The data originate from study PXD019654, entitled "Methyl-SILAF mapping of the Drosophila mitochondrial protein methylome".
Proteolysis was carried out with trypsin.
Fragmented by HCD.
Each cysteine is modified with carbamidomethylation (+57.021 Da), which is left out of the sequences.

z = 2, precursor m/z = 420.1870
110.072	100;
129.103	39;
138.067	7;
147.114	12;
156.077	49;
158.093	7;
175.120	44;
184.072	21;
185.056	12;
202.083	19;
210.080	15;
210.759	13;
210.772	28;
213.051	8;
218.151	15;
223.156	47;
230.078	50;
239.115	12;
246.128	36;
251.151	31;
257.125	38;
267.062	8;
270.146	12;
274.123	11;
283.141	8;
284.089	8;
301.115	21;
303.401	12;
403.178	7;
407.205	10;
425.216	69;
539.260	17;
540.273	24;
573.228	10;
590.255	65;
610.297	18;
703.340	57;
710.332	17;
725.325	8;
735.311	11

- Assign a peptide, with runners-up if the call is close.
  NDANPATH
Estimated confidence: very high

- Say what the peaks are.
  immonium H (110.072) | y1-H2O (138.067) | y1 (156.077) | a2 (202.083) | b2-NH3 (213.051) | b2 (230.078) | y2-H2O (239.115) | y2 (257.125) | int(PAT) (270.146) | int(ANP) (283.141) | b3-NH3 (284.089) | b3 (301.115) | y4-H2O (407.205) | y4 (425.216) | y5 (539.260) | y6 (610.297) | y7 (725.325)